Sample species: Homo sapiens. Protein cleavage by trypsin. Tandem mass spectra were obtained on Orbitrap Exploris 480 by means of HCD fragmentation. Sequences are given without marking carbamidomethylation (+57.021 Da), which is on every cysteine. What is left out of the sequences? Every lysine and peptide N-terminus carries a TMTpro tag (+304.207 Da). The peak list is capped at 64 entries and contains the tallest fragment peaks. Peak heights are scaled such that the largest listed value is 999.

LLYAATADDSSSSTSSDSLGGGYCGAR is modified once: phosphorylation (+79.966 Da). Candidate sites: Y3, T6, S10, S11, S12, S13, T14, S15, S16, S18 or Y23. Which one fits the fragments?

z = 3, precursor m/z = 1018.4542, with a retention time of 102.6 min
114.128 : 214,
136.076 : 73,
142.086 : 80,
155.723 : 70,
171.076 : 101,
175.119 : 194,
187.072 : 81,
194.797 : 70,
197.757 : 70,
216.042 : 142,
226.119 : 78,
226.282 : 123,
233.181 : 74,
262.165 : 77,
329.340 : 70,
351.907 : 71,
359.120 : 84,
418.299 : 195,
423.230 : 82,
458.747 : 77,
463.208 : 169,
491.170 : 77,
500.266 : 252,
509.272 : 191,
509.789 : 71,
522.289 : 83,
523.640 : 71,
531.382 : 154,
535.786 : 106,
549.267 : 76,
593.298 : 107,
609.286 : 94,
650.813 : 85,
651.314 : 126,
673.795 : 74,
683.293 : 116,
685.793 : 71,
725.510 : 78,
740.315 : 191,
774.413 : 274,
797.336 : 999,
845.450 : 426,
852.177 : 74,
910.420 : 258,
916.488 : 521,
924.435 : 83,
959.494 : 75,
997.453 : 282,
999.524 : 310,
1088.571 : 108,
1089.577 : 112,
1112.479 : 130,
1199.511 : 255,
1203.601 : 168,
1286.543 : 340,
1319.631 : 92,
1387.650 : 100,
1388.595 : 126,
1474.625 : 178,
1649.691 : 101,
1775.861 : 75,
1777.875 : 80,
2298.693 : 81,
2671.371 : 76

Y3 bears the modification, and the peptide is LLY(+79.97)AATADDSSSSTSSDSLGGGYCGAR. The observation of b3 at 774.413, b4 at 845.450 and b5 at 916.488 is consistent with Y3 and inconsistent with T6. For b3 at 774.413, b4 at 845.450 and b5 at 916.488, Y3 gives a match and placement on S10 gives none. The ion evidence from b3 at 774.413, b4 at 845.450 and b5 at 916.488 matches a modified Y3 and not a modification on S11.

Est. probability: 99%
Interpreted peaks:
797.336 y8
916.488 b5
845.450 b4
1286.543 y13
999.524 b6-H2O
997.453 y10
774.413 b3
910.420 y9
1199.511 y12
418.299 b1
175.119 y1
740.315 y7
1474.625 y15
463.208 y4
1203.601 b8
531.382 b2
216.042 imm Y(ph)
1112.479 y11
683.293 y6
1089.577 b7 13C
1088.571 b7
1387.650 b10-H2O
187.072 int. AD
136.076 imm Y